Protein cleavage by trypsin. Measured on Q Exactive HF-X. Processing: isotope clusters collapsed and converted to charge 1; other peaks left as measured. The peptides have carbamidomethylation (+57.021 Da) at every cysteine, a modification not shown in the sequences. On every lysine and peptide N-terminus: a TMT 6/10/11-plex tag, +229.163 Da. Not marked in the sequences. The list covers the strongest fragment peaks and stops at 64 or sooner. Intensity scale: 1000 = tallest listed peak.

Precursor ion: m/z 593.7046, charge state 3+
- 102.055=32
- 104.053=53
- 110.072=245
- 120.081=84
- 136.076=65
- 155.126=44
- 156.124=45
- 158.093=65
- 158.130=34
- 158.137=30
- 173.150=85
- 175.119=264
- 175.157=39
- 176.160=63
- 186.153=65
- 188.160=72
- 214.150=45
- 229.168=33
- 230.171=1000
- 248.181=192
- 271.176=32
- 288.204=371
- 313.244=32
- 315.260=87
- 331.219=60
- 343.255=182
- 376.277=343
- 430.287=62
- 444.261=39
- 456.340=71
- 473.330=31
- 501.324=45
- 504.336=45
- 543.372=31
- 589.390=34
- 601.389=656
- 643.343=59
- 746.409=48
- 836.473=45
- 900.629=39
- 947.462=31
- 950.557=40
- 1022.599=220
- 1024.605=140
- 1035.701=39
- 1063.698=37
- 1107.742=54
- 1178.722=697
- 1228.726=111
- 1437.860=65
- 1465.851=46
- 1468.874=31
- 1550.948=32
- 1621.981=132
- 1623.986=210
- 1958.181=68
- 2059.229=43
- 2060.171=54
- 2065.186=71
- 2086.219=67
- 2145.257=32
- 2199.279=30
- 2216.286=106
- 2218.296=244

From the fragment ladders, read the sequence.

For precursor m/z 593.7046 and charge 3+: neutral mass 1778.092 Da.

y ions: C-terminus first, starting mass water plus a proton (19.018):
y1 376.277: +357.259 = K(+229.16)
y2 504.336: +128.059 = Q
y3 601.389: +97.053 = P
What is left from the last y ion to MH+: 1177.71 = an unresolved gap

b series | from N-terminus | start H+ (1.007):
b1 343.255: +342.248 = L/I with the terminal +229.16
b2 456.340: +113.085 = L/I
b3 543.372: +87.032 = S
b4 900.629: +357.257 = K(+229.16)
b5 1063.698: +163.069 = Y
b6 1178.722: +115.024 = D
From the final b ion to the full peptide (MH+, water subtracted): 582.37 = an unresolved gap

The match is LLSKYDPQK (calculated mass 1778.091 Da). The steps do not tell L from I, so the letters chosen there are not shown by the ladders.

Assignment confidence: 99%
Assignments:
cleaved tag: 230.17
b6: 1178.72
y3: 601.39
y1: 376.28
b1: 343.26
a1: 315.26
b2: 456.34
Imm-Y: 136.08
y2: 504.34
a5: 1035.70
b4: 900.63
b5: 1063.70
b3: 543.37